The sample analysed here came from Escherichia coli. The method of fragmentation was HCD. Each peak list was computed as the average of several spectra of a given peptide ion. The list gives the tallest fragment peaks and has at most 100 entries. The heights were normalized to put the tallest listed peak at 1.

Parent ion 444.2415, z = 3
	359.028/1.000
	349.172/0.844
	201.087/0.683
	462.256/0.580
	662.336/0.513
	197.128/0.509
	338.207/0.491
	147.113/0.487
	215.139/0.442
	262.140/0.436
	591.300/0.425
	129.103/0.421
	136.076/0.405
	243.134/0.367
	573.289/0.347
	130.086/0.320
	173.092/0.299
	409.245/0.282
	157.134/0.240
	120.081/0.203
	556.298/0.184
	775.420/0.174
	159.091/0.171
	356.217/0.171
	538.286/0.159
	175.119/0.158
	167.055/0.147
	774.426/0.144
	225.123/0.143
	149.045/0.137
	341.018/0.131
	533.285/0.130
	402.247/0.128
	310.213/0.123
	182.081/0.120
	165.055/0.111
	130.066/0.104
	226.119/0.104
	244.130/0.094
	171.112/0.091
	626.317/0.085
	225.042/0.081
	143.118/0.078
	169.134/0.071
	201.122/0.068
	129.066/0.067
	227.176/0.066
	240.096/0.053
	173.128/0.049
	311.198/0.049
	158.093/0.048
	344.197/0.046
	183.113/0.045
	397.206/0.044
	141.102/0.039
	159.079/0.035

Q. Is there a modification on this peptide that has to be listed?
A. The answer is no.

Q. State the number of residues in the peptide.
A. 12 amino acid residues.

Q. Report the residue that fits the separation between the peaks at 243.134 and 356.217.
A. The spacing of 113.083 matches leucine or isoleucine (L/I), whose residue mass is 113.084.

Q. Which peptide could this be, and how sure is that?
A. ELLAEIAELSDK (secure, 99%)

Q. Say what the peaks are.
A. 147.11: y1 | 262.14: y2 | 349.17: y3 | 462.26: y4 | 591.30: y5 | 662.34: y6 | 775.42: y7 | 243.13: b2 | 356.22: b3 | 556.30: b5 | 129.10: y1-H2O | 130.09: y1-NH3 | 244.13: y2-H2O | 573.29: y5-H2O | 225.12: b2-H2O | 338.21: b3-H2O | 409.25: b4-H2O | 538.29: b5-H2O | 215.14: a2 | 173.09: internal AE-CO | 173.13: internal LS-CO | 183.11: internal LS-H2O | 201.09: internal AE | 201.12: internal LS | 227.18: internal LL

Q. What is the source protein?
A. Alkyl hydroperoxide reductase subunit F (ahpF, P35340), residues 38 to 49.

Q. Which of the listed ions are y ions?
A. y1, y2, y3, y4, y5, y6 and y7.

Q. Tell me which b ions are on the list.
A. b2, b3 and b5.